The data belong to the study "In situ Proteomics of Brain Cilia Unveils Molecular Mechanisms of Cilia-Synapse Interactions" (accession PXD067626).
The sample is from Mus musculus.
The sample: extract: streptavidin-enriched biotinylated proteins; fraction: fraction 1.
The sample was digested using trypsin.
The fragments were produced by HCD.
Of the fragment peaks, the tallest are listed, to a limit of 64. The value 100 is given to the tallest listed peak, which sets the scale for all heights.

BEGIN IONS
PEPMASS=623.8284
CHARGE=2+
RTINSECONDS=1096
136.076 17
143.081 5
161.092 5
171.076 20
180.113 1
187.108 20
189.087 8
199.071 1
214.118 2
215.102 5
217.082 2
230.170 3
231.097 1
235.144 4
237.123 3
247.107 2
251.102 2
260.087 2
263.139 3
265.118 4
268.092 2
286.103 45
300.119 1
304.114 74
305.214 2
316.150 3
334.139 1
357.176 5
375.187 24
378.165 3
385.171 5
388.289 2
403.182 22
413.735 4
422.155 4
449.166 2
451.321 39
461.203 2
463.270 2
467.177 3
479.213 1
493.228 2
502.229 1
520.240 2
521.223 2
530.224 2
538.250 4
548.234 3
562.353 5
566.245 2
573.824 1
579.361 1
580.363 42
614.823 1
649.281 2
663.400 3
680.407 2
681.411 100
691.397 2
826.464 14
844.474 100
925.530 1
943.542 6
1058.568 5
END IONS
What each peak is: 451.321 y(1) +K[TMTpro]; 580.363 y(2) +E; 681.411 y(3) +T; 844.474 y(4) +Y; 943.542 y(5) +V; 1058.568 y(6) +D; 189.087 b(2) +ST; 304.114 b(3) +D; 403.182 b(4) +V; 566.245 b(5) +Y; 562.353 y(2)-18; 663.400 y(3)-18; 826.464 y(4)-18; 413.735 y(4)-18^2; 925.530 y(5)-18; 463.270 y(5)-18^2; 171.076 b(2)-18; 286.103 b(3)-18; 385.171 b(4)-18; 548.234 b(5)-18; 649.281 b(6)-18; 161.092 a(2); 375.187 a(4); 538.250 a(5); 614.823 prec-18^2; 187.108 internal DV-28; 199.071 internal TD-18; 215.102 internal DV; 217.082 internal TD; 231.097 internal TE; 235.144 internal VY-28; 237.123 internal YT-28; 247.107 internal YT-18; 263.139 internal VY; 265.118 internal YT; 316.150 internal TDV; 378.165 internal DVY; 479.213 internal TDVY; 493.228 internal VYTE; 136.076 Y immonium; 305.214 tag ion
Leading candidate: STDVYTEK[TMTpro] [99%]
PTMs: a TMTpro tag on K8
Theoretical neutral mass: 1245.6413 Da
Intensity explained: 93%
Protein: Syndecan-2 (Sdc2, P43407)
Protein positions: 128-135
Taxon: Mus musculus
Measured neutral mass: 1245.642 Da
Order taken from the database: S1-T2